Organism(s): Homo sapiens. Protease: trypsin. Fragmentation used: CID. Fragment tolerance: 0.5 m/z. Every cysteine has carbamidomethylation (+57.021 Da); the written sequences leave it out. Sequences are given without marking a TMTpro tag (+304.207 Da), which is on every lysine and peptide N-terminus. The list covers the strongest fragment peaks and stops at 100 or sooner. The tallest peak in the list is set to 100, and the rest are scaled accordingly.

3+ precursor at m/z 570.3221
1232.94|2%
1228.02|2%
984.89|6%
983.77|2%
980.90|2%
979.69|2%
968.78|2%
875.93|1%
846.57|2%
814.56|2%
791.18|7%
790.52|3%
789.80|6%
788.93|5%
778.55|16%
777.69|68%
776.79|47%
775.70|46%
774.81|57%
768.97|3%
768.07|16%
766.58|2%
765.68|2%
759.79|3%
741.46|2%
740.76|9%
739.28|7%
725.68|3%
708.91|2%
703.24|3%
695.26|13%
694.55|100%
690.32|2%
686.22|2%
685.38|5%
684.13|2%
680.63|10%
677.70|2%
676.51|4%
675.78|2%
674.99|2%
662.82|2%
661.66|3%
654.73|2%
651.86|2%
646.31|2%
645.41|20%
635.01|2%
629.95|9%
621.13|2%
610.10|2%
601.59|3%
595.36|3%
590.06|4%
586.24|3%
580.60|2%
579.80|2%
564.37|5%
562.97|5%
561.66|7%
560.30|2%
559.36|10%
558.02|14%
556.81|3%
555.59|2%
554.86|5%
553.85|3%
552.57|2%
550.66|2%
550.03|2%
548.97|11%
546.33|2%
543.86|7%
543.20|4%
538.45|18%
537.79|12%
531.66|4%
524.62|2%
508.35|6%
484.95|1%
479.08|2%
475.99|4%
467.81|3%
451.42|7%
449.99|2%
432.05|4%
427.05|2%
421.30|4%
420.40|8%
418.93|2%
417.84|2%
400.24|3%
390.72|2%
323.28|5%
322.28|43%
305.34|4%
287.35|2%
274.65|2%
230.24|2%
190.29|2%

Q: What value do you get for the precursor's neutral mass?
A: Mass (neutral) 1707.944 Da, computed as (m/z − 1.00728) × 3.

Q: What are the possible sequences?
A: {"DKYVSGEFR": "98%"}

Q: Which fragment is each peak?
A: 305.34 (y2-NH3); 322.28 (y2); 420.40 (b1); 451.42 (y3); 508.35 (y4); 548.97 (b4-H2O++); 558.02 (b4++); 595.36 (y5); 601.59 (b5++); 629.95 (b6++); 645.41 (y8++); 694.55 (y6 or b7++); 768.07 (b8++)

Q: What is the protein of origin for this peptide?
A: Serine/threonine-protein kinase RIO1 (RIOK1, Q9BRS2), residues 221 to 229.

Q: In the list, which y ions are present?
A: y2, y3, y4, y5 and y8.